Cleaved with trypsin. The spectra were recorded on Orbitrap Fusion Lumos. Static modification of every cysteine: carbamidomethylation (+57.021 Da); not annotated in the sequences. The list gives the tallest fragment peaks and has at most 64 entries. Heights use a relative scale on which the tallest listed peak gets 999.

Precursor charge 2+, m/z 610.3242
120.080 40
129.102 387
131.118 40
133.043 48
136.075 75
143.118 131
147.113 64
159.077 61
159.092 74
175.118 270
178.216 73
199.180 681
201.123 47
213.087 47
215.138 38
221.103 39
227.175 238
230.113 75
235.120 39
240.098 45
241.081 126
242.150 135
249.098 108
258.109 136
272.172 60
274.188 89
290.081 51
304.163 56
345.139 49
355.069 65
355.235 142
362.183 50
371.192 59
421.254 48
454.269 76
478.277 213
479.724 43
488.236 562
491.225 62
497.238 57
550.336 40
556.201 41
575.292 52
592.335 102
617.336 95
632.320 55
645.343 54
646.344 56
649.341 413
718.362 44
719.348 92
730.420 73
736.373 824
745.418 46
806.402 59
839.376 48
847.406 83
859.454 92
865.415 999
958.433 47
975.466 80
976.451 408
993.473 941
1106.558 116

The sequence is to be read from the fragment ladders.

The precursor ion (m/z 610.3242, charge 2+) has a neutral mass of 1218.634 Da.

From a start of water plus a proton (19.018), the y ions read from the C-terminal end:
y1 175.118: +156.100 = R
y2 274.188: +99.070 = V
y3 421.254: +147.066 = F
y4 478.277: +57.023 = G
y6 649.341: +171.064 = a gap that fits G + N (order open)
y7 736.373: +87.032 = S
y8 865.415: +129.042 = E
y9 993.473: +128.058 = Q
y10 1106.558: +113.085 = L/I
Whole peptide (MH+) minus the last y ion: 113.08 = L/I

b series, N-terminal end first, starting from the mass of a proton (1.007):
b2 227.175: +226.168 = a mass that would fit L/I + L/I
b3 355.235: +128.060 = Q

Putting the steps together: LLQES<171.064>GFVR. This is not a full sequence. Any L could be I.

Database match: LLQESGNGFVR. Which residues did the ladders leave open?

GN accounts for the 171.064 gap (calc. 171.064).
Total: 1218.636 Da calculated, 1218.634 Da from the precursor.

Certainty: 99%
Peak annotations: 120.08 is imm(F) | 175.12 is y1 | 199.18 is a2 | 227.18 is b2 | 230.11 is internal QE-CO | 240.10 is internal QE-H2O | 242.15 is internal LQ | 258.11 is internal QE | 274.19 is y2 | 304.16 is internal GFV | 345.14 is internal QES | 355.24 is b3 | 371.19 is internal LQE | 421.25 is y3 | 478.28 is y4 | 488.24 is y9-H2O 2+ | 497.24 is y9 2+ | 575.29 is y5-NH3 | 632.32 is y6-NH3 | 649.34 is y6 | 718.36 is y7-H2O | 719.35 is y7-NH3 | 736.37 is y7 | 847.41 is y8-H2O | 865.42 is y8 | 975.47 is y9-H2O | 976.45 is y9-NH3 | 993.47 is y9 | 1106.56 is y10